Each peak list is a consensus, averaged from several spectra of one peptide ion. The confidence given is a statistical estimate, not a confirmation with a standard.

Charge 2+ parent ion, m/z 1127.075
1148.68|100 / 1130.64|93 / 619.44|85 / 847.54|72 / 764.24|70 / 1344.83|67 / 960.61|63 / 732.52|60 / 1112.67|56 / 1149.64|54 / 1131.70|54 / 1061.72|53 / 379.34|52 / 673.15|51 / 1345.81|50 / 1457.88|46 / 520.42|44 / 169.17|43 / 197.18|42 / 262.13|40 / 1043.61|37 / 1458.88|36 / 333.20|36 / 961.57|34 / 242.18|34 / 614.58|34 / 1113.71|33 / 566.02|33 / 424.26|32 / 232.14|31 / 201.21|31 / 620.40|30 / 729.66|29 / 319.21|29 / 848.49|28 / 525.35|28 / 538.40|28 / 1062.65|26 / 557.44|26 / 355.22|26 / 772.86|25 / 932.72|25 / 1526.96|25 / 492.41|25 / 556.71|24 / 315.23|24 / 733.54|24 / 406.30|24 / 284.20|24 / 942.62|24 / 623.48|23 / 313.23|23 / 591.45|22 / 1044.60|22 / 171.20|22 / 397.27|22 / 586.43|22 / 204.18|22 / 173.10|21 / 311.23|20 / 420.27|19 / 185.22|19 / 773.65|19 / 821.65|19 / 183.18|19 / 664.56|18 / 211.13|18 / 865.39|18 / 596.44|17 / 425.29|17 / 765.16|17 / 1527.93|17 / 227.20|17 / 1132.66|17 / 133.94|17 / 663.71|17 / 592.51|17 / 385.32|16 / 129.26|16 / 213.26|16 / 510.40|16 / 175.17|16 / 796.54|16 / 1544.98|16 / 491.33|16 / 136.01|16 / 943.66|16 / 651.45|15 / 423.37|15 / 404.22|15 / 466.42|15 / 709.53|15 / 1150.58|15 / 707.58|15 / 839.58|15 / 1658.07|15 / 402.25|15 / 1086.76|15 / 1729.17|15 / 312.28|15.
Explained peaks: 424.26 (y4), 525.35 (y5 +T), 596.44 (y6 +A), 709.53 (y7 +L), 796.54 (y8 +S), 173.10 (b2 +DG), 520.42 (b5 +HPL), 619.44 (b6 +V), 732.52 (b7 +L), 847.54 (b8 +D), 960.61 (b9 +L), 1061.72 (b10 +T), 1148.68 (b11 +S), 623.48 (b12^2 +P), 1344.83 (b13 +V), 673.15 (b13^2), 1457.88 (b14 +I), 729.66 (b14^2), 1544.98 (b15 +S), 1658.07 (b16 +L), 1729.17 (b17 +A), 175.17 (y2-H2O), 406.30 (y4-H2O), 942.62 (b9-H2O), 1043.61 (b10-H2O), 1130.64 (b11-H2O), 1526.96 (b15-H2O), 492.41 (a5), 591.45 (a6), 620.40 (b6 13C), 733.54 (b7 13C), 848.49 (b8 13C), 943.66 (b9-H2O 13C), 961.57 (b9 13C), 1044.60 (b10-H2O 13C), 1062.65 (b10 13C), 1131.70 (b11-H2O 13C), 1149.64 (b11 13C), 1345.81 (b13 13C), 1458.88 (b14 13C), 1527.93 (b15-H2O 13C)
Peptide: DGHPLVLDLTSPVISLATC(cam)ASS
Confidence: 99%
Runners-up: none
PTMs: carbamidomethylation on C19; Monoisotopic mass: 2252.1358 Da; Bonds covered: 15 of 21; Order taken from the database: D1-G2, H3-L5, C19-S22

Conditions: The biological material was derived from Zea mays. The experiment used HCD for fragmentation. Expect fragment mass errors of up to 0.5 m/z.